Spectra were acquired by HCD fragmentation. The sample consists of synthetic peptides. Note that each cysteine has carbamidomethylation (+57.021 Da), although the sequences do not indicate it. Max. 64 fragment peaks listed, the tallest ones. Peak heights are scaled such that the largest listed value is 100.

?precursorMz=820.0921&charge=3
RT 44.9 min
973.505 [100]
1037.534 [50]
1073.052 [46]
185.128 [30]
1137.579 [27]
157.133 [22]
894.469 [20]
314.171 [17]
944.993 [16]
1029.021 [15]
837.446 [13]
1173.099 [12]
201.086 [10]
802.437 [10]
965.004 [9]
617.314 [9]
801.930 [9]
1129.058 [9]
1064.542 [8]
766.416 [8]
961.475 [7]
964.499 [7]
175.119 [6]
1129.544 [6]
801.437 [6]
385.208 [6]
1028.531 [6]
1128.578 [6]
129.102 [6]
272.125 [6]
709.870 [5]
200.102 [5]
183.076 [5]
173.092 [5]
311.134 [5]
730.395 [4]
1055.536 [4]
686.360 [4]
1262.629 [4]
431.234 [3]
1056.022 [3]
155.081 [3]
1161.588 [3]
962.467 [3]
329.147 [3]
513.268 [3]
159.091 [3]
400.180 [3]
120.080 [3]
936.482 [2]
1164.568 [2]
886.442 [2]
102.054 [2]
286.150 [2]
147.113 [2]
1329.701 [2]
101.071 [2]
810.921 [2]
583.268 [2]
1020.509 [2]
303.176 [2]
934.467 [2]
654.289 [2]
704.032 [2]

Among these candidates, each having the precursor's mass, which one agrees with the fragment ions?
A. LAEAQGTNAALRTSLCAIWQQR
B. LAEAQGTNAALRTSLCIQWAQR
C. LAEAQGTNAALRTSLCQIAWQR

Choice A (LAEAQGTNAALRTSLCAIWQQR).

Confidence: secure
What each peak is: y1 at 175.119 | y2 at 303.176 | y3 at 431.234 | y4 at 617.314 | y5 at 730.395 | y6 at 801.437 | y7 at 961.475 | y9 at 1161.588 | y10 at 1262.629 | y11^2 at 709.870 | y12^2 at 766.416 | y13^2 at 801.930 | y14^2 at 837.446 | y15^2 at 894.469 | y16^2 at 944.993 | y17^2 at 973.505 | y18^2 at 1037.534 | y19^2 at 1073.052 | y20^2 at 1137.579 | y21^2 at 1173.099 | b2 at 185.128 | b3 at 314.171 | b4 at 385.208 | b5 at 513.268 | y2-17 at 286.150 | y16-17^2 at 936.482 | y17-18^2 at 964.499 | y18-18^2 at 1028.531 | y18-17^2 at 1029.021 | y19-17^2 at 1064.542 | y20-18^2 at 1128.578 | y20-17^2 at 1129.058 | y21-17^2 at 1164.568 | a2 at 157.133 | int AE-28 at 173.092 | int AE-18 at 183.076 | int AQ at 200.102 | int AE at 201.086 | int AEA at 272.125 | int EAQ-18 at 311.134 | int EAQ at 329.147 | int AEAQ at 400.180 | imm(Q) at 101.071 | imm(E) at 102.054 | imm(W) at 159.091 | y13^2 M+1 at 802.437 | y17-18^2 M+1 at 965.004